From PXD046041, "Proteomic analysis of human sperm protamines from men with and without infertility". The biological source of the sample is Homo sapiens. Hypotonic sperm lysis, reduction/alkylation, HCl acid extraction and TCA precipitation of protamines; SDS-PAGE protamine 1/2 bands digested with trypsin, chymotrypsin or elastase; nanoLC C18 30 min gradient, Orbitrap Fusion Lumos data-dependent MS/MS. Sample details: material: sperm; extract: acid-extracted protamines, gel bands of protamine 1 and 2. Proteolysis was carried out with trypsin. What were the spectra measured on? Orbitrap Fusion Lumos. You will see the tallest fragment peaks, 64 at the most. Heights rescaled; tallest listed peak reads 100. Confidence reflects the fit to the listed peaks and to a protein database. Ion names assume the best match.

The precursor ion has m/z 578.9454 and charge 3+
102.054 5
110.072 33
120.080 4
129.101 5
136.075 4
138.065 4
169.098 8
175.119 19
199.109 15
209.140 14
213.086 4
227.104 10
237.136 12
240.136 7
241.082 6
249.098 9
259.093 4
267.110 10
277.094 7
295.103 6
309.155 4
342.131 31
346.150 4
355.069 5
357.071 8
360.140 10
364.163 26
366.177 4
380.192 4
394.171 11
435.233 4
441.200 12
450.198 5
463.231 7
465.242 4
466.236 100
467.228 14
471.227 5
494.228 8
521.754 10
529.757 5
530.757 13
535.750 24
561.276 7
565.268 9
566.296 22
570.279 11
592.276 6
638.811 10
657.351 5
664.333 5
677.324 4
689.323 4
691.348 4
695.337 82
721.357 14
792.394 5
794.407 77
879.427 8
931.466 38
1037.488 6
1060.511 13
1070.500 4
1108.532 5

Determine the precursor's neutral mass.
A neutral mass of 1733.814 Da follows from (m/z − 1.00728) × 3.

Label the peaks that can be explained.
494.228: y4, 565.268: y5 +A, 664.333: y6 +V, 721.357: y7 +G, 792.394: y8 +A, 879.427: y9 +S, 1037.488: y11 +SA, 1108.532: y12 +A, 638.811: y14^2+ +PA, 259.093: b2 +[Acetyl]-SE, 360.140: b3 +T, 129.101: y1-H2O, 241.082: b2-H2O, 342.131: b3-H2O, 441.200: b4-H2O, 102.054: a1

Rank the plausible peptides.
[Acetyl]-SETVPAASASAGVAAM[Oxidation]EK
Assignment confidence: 99%

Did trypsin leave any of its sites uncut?
Missed sites: 0.